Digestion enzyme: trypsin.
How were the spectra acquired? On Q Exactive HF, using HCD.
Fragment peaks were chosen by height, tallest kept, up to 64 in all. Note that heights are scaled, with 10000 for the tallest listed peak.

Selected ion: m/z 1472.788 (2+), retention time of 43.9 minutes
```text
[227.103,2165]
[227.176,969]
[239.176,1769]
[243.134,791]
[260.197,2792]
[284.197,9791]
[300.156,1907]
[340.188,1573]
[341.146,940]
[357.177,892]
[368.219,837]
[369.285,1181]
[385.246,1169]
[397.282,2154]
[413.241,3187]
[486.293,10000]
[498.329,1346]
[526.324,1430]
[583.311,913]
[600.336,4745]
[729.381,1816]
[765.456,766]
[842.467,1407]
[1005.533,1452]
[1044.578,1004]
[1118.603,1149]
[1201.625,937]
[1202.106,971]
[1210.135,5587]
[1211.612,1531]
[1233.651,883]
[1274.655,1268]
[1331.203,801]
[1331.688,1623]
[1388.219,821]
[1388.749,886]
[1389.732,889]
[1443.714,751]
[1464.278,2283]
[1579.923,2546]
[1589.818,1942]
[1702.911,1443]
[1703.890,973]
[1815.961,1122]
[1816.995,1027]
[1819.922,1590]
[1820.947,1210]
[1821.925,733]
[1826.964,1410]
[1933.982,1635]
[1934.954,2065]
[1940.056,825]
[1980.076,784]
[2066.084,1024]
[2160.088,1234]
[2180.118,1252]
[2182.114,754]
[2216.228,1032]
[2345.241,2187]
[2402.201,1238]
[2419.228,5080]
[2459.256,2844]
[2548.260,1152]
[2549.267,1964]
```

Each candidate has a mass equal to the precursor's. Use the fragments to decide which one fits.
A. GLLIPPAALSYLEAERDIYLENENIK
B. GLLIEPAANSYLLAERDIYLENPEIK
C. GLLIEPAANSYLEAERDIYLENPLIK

The peptide is GLLIEPAANSYLLAERDIYLENPEIK (B).

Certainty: near certain, 99%
Peak identities: {"227.10": "int(EP)", "227.18": "int(LL)", "243.13": "int(IE)", "260.20": "y2", "284.20": "b3", "340.19": "int(IEP)", "341.15": "int(ENP)", "357.18": "int(LEN)", "369.29": "a4", "397.28": "b4", "486.29": "y4", "498.33": "a5", "526.32": "b5", "583.31": "y5-NH3", "600.34": "y5", "729.38": "y6", "765.46": "b8", "842.47": "y7", "1005.53": "y8", "1118.60": "y9", "1201.63": "y21-NH3(2+)", "1210.14": "y21(2+)", "1233.65": "y10", "1274.66": "y22(2+)", "1331.20": "y23(2+)", "1389.73": "y11", "1464.28": "prec-NH3(2+)", "1589.82": "y13", "1702.91": "y14", "1815.96": "y15", "1826.96": "b17", "1940.06": "b18", "2066.08": "y17", "2180.12": "y18", "2216.23": "b20", "2345.24": "b21", "2402.20": "y21-NH3", "2419.23": "y21", "2459.26": "b22", "2548.26": "y22", "2549.27": "y22 13C"}